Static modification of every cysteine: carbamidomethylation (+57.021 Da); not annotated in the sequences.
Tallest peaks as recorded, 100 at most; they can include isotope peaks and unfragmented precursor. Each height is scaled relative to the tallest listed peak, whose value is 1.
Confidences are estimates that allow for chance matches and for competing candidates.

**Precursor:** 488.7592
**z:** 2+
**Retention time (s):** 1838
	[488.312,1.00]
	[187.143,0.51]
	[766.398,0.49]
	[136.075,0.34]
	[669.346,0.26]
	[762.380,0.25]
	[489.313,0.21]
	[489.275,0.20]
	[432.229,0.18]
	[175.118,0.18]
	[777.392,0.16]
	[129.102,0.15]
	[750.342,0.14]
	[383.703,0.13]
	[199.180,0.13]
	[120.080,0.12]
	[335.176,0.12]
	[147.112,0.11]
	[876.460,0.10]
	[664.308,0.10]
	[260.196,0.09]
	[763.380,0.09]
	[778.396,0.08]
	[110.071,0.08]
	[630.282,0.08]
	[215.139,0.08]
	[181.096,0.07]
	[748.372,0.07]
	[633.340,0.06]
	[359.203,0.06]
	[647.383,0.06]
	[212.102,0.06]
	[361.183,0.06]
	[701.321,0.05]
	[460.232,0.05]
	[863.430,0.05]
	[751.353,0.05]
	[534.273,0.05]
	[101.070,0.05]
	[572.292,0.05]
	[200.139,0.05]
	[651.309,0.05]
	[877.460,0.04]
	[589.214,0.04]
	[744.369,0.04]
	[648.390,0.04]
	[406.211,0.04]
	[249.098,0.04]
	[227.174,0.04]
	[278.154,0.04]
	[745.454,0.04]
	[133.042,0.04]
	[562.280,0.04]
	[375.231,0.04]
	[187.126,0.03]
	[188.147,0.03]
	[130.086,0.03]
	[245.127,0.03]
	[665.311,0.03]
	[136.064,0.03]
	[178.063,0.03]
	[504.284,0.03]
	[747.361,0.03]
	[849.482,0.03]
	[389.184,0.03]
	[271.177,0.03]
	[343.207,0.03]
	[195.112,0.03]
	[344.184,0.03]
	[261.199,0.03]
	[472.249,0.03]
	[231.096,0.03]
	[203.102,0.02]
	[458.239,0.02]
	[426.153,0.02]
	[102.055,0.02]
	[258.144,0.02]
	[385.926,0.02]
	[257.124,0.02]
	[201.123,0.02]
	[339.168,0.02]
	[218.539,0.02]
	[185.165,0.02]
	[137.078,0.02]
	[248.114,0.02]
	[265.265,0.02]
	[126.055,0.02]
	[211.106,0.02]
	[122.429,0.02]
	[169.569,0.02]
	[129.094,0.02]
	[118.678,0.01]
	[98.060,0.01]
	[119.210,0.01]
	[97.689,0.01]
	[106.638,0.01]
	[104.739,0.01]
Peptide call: TIEVQQMK (prob. 0.99)
Elemental formula: C41H73N11O14S
Precursor mass error: -2.1 ppm
Matched intensity: 21%
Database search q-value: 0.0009
Order not shown by the fragments: T1-I2
Fragment assignments: {"147.11": "y1", "278.15": "y2", "406.21": "y3", "534.27": "y4", "633.34": "y5", "762.38": "y6", "215.14": "b2", "344.18": "b3", "129.10": "y1-H2O", "130.09": "y1-NH3", "389.18": "y3-NH3", "744.37": "y6-H2O", "187.14": "a2", "101.07": "imm. Q", "102.06": "imm. E", "188.15": "a2 isotope", "763.38": "y6 isotope"}

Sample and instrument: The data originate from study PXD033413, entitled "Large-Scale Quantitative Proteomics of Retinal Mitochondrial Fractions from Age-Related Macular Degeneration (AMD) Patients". The sample under study is from Homo sapiens. Sample details: material: retinal pigment epithelium, organelle-enriched fraction; clinical group: early AMD (Minnesota Grading System stage 2). For digestion, trypsin was used. Instrument of acquisition: Orbitrap Fusion Lumos.